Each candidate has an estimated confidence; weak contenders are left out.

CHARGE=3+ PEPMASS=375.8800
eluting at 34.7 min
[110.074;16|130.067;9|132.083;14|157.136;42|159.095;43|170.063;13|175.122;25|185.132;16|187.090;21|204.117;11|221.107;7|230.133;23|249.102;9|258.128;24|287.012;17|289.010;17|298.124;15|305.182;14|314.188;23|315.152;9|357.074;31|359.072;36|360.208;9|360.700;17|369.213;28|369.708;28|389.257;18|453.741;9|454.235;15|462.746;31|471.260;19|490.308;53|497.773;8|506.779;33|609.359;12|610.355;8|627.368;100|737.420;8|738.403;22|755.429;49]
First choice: LAWQHTTLR (prob. 99%)
Modified residues: none
Precursor error: +8.1 ppm
Share of listed intensity explained: 71%
Bond coverage: 7 of 8
Taxon: Homo sapiens
Observed mass: 1124.618 Da
Residues the ladder does not order: T7-L8
Ions assigned: 110.07 = immonium H, 157.14 = a2, 159.10 = immonium W, 175.12 = y1, 185.13 = b2, 230.13 = int. AW-CO, 258.13 = int. AW, 305.18 = y5-H2O++, 314.19 = y5++, 315.15 = int. WQ, 369.21 = y6-H2O++, 369.71 = y6-NH3++, 389.26 = y3, 462.75 = y7-NH3++, 471.26 = y7++, 490.31 = y4, 497.77 = y8-H2O++, 506.78 = y8++, 609.36 = y5-H2O, 627.37 = y5, 737.42 = y6-H2O, 738.40 = y6-NH3, 755.43 = y6

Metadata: Organism: Homo sapiens. Peptide fragmentation: HCD.